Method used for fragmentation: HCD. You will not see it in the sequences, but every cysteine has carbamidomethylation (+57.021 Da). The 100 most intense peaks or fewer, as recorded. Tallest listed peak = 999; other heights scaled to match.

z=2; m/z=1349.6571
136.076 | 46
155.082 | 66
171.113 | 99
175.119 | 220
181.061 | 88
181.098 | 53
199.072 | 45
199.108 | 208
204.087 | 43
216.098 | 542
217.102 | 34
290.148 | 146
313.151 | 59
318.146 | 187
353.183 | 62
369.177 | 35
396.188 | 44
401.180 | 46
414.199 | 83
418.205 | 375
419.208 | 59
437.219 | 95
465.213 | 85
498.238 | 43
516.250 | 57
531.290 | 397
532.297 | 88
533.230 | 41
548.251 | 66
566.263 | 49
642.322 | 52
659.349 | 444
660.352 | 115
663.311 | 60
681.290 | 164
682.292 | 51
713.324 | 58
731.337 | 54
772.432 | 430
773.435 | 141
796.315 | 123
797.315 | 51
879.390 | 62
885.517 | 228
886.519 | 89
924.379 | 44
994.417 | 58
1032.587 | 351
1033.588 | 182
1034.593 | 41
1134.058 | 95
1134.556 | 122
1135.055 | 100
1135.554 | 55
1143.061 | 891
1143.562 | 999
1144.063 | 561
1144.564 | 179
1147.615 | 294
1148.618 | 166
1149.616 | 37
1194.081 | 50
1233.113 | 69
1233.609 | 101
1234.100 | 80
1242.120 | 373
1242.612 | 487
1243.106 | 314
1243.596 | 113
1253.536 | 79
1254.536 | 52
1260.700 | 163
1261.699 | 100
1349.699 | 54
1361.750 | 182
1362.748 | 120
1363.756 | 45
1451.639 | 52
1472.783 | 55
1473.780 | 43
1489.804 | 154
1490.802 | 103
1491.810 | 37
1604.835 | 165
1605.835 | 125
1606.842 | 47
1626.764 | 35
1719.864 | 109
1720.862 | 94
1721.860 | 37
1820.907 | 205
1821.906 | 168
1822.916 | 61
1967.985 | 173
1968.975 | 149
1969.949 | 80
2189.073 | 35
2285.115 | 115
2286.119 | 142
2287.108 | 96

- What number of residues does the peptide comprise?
  Number of residues: 24.

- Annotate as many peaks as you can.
  y4+	418.205
y5+ +I	531.290
y6+ +Q	659.349
y7+ +L	772.432
y8+ +L	885.517
y9+ +F	1032.587
y10+ +D	1147.615
y11+ +L	1260.700
y12+ +T	1361.750
y13+ +Q	1489.804
y14+ +D	1604.835
y15+ +D	1719.864
y16+ +T	1820.907
y17+ +F	1967.985
y20+ +PGY	2285.115
b2+ +SQ	216.098
b3+ +P	313.151
b4+ +T	414.199
b7+ +PGY	731.337
y6-NH3+	642.322
y13-NH3+	1472.783
b2-NH3+	199.072
b4-H2O+	396.188
b7-H2O+	713.324
internal PTPG	353.183
internal PTPGY	516.250
internal PGYFT	566.263
Imm-Y	136.076
b2+ 13C	217.102
y4+ 13C	419.208
y5+ 13C	532.297
y6+ 13C	660.352
y7+ 13C	773.435
y8+ 13C	886.519
y9+ 13C	1033.588
y9+ 13C2	1034.593
y10+ 13C	1148.618
y10+ 13C2	1149.616
y11+ 13C	1261.699
y12+ 13C	1362.748
y12+ 13C2	1363.756
y13-NH3+ 13C	1473.780
y13+ 13C	1490.802
y13+ 13C2	1491.810
y14+ 13C	1605.835
y14+ 13C2	1606.842
y15+ 13C	1720.862
y15+ 13C2	1721.860
y16+ 13C	1821.906
y16+ 13C2	1822.916
y17+ 13C	1968.975
y20+ 13C	2286.119
y20+ 13C2	2287.108

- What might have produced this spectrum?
  SQPTPGYFTDDQTLDFLLQIQDGV
Probability: 99%

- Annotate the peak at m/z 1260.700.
  You are looking at y11+ at m/z 1260.700, which corresponds to the last 11 residues (LDFLLQIQDGV), charge 1+.

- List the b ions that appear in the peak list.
  b2, b3, b4 and b7.